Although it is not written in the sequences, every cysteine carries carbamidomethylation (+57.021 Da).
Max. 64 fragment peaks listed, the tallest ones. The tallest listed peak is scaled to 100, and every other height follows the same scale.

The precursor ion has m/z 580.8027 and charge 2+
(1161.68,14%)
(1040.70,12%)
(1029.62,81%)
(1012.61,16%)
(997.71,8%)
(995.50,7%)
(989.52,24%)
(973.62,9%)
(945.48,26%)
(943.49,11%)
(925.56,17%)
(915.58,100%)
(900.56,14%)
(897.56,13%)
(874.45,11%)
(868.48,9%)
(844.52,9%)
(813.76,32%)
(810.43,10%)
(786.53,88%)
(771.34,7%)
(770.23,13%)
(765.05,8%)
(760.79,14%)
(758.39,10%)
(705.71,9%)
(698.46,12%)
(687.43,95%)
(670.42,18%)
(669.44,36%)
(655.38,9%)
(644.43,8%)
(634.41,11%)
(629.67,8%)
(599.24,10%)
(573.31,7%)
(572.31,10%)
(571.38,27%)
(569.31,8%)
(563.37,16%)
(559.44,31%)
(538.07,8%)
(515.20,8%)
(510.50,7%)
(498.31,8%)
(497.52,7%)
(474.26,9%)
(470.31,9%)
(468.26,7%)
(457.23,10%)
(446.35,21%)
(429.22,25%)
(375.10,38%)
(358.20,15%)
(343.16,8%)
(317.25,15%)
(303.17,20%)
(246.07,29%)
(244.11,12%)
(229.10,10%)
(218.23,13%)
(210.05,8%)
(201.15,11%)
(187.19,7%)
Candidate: MNEVQLEVAK (prob. 99%)
PTMs: none | Calculated monoisotopic mass: 1159.5907 Da | Residues whose order the peaks leave open: A9-K10
Labelled peaks: 218.23 -> y2 +AK, 317.25 -> y3 +V, 446.35 -> y4 +E, 559.44 -> y5 +L, 687.43 -> y6 +Q, 786.53 -> y7 +V, 915.58 -> y8 +E, 1029.62 -> y9 +N, 515.20 -> y9^2+, 246.07 -> b2 +MN, 375.10 -> b3 +E, 474.26 -> b4 +V, 844.52 -> b7 +QLE, 943.49 -> b8 +V, 201.15 -> y2-NH3, 897.56 -> y8-H2O, 1012.61 -> y9-NH3, 229.10 -> b2-NH3, 358.20 -> b3-NH3, 457.23 -> b4-NH3, 698.46 -> b6-NH3, 925.56 -> b8-H2O

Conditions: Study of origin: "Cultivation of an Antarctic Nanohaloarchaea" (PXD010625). Sample conditions: run type: fraction series; organism: Candidatus Nanohaloarchaeum antarcticus with Halorubrum lacusprofundi (enrichment co-culture); material: cells (whole cell protein extract); extract: SDS-PAGE gel slice, in-gel trypsin digest; fraction: gel slice 175-315 kDa. Proteins were cut into peptides with trypsin. The spectra were recorded on Orbitrap Fusion Lumos. Fragment m/z values are accurate only to about 0.5.